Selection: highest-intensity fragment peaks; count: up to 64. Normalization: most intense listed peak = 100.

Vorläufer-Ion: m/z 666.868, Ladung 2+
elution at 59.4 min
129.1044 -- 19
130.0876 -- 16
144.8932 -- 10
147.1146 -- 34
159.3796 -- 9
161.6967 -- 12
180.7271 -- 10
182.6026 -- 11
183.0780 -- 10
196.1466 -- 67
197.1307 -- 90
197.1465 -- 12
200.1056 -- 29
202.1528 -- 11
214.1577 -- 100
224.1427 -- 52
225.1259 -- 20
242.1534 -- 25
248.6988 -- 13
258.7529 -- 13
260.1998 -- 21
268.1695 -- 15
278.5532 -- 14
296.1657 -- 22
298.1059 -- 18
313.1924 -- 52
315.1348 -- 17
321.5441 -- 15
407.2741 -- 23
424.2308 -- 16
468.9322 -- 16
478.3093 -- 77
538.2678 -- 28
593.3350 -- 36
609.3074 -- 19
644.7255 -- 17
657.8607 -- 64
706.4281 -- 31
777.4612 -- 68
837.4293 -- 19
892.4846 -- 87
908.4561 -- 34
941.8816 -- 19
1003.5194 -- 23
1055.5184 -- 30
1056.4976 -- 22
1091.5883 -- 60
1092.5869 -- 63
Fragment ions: y(1)-18 (129.1044); y(1)-17 (130.0876); y(1) (147.1146); int AQ (200.1056); a(2) (214.1577); b(2)-18 (224.1427); b(2)-17 (225.1259); b(2) (242.1534); y(2) (260.1998); b(3)-17 (296.1657); b(3) (313.1924); int AQD (315.1348); y(3) (407.2741); y(4) (478.3093); b(5)-18 (538.2678); y(5) (593.3350); b(6)-18 (609.3074); parent-18^2 (657.8607); y(6) (706.4281); y(7) (777.4612); b(8)-18 (837.4293); y(8) (892.4846); b(9)-18 (908.4561); y(9)-17 (1003.5194); y(10) (1091.5883); y(10) 13C (1092.5869)
Ranking:
* QLAQDAIDAFLK (0.99)
Mods: none | Elemental formula: C60H97N15O19 | Theoretical neutral mass: 1331.7085 Da | From protein: S-adenosylmethionine sensor upstream of mTORC1 (SAMTOR, Q1RMZ1) | Species: Homo sapiens | Residues whose order the peaks leave open: Q1-L2

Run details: The sample is from Homo sapiens. The experiment used HCD for fragmentation.